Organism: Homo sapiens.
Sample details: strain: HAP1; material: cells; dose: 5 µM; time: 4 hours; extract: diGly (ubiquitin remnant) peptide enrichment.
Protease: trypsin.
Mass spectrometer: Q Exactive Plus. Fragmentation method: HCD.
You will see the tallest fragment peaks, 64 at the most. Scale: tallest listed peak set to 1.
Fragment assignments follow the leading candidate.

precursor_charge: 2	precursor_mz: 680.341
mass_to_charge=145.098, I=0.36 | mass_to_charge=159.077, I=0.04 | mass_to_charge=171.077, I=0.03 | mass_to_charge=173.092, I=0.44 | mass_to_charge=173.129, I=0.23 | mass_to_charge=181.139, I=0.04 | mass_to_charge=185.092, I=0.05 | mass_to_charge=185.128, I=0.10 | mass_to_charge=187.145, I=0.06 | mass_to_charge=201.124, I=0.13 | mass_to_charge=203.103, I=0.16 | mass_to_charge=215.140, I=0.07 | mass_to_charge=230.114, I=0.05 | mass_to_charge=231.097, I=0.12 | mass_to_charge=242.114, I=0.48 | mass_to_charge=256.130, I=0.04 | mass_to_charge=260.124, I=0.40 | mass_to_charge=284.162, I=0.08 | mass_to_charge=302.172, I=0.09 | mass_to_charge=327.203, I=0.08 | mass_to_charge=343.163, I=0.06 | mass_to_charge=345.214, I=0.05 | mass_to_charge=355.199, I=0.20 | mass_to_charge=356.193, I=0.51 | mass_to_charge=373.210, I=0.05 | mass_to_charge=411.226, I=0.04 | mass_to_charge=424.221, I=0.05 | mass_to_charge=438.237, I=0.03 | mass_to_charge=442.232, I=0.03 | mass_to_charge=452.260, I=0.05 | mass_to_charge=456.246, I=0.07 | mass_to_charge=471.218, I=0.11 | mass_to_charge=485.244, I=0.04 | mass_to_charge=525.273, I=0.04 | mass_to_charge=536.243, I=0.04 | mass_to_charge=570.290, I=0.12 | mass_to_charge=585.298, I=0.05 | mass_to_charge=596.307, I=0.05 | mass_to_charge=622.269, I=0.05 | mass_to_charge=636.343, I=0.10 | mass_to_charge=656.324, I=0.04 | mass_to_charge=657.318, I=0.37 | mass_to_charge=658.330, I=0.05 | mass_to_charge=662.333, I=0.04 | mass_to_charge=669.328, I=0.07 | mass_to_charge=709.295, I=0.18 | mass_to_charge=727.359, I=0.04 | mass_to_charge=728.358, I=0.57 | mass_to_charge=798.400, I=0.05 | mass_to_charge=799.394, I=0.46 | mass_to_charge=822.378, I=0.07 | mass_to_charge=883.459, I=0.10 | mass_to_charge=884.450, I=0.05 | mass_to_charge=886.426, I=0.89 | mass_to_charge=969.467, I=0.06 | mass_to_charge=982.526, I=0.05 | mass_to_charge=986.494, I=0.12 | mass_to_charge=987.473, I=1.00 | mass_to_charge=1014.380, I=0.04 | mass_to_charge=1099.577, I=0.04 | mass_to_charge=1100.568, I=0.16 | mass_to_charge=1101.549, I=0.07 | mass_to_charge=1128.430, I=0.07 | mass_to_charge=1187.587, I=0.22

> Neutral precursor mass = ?
Applying (m/z − 1.00728) × 2 yields 1358.667 Da.

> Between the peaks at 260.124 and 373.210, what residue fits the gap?
gap=113.086; residue=leucine or isoleucine (L/I); residue mass=113.084

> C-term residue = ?
It is arginine (R).

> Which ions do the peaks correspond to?
y1 +R(+10.01): 185.128
y3 +GN: 356.193
y4 +D: 471.218
y5 +V: 570.290
y6 +S: 657.318
y7 +A: 728.358
y8 +A: 799.394
y9 +S: 886.426
y10 +T: 987.473
y11 +L: 1100.568
y12 +S: 1187.587
b2 +TA: 173.092
b3 +S: 260.124
b4 +L: 373.210
y10-H2O: 969.467
y12-H2O 2+: 585.298
b3-H2O: 242.114
b4-H2O: 355.199
b5-H2O: 456.246
a2: 145.098
a4: 345.214
internal-AS: 159.077
internal-SL-CO: 173.129
internal-LT-CO: 187.145
internal-SL: 201.124
internal-LT: 215.140
internal-SAA: 230.114
internal-SLT-H2O: 284.162
internal-SLT: 302.172

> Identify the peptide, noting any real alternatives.
TASLTSAASVDGNR(+10.01)
Estimated probability: 0.99

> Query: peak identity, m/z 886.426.
The signal at m/z 886.426 corresponds to y9, namely the last 9 residues (SAASVDGNR), charge 1+.

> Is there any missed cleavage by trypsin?
The peptide contains none.

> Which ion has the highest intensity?
The peak at m/z 987.473 is assigned to y10, which represents the last 10 residues (TSAASVDGNR), charge 1+.

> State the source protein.
Protein NDRG2 (NDRG2, Q9UN36), residues 330 to 343.